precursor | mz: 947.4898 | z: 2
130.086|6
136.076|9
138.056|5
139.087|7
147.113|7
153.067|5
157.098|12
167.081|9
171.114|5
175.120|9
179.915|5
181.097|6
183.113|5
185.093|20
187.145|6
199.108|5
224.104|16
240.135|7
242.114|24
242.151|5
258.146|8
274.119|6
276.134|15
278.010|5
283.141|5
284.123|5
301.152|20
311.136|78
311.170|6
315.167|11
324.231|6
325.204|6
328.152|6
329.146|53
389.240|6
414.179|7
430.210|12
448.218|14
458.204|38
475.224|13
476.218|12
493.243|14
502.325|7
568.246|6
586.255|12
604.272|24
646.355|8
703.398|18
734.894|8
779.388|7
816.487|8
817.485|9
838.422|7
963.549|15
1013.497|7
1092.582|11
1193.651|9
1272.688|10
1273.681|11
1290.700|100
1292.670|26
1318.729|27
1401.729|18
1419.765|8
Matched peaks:
m/z 130.086: y1-NH3
m/z 147.113: y1
m/z 157.098: a2
m/z 167.081: b2-H2O
m/z 171.114: int PT-CO
m/z 181.097: int PT-H2O
m/z 185.093: b2
m/z 199.108: int PT
m/z 224.104: b3-H2O
m/z 242.114: b3
m/z 258.146: y2-H2O
m/z 276.134: int FQ
m/z 301.152: a4
m/z 311.136: b4-H2O
m/z 315.167: int LSN
m/z 328.152: int PTE
m/z 329.146: b4
m/z 389.240: y3
m/z 448.218: a5
m/z 458.204: b5-H2O
m/z 476.218: b5
m/z 502.325: y4
m/z 586.255: b6-H2O
m/z 604.272: b6
m/z 703.398: y6
m/z 816.487: y7
m/z 963.549: y8
m/z 1092.582: y9
m/z 1193.651: y10
m/z 1272.688: y11-H2O
m/z 1273.681: y11-NH3
m/z 1290.700: y11
m/z 1401.729: y12-NH3
Best candidate: [Delta:H(2)C(2)]-ASGSFQPTEFLSNLLEK
Confidence in the match: probable
Modified residues: an acetaldehyde adduct on the N-terminus; Calculated mass: 1892.9520 Da; Error: +6.9 ppm; Cleavages seen: 13 of 16; Observed mass: 1892.965 Da; Residues the ladder does not order: A1-S2, S12-N13, L15-E16

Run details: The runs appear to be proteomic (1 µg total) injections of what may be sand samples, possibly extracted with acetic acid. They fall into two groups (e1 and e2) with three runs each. Protease: trypsin. Tandem mass spectra were obtained by HCD.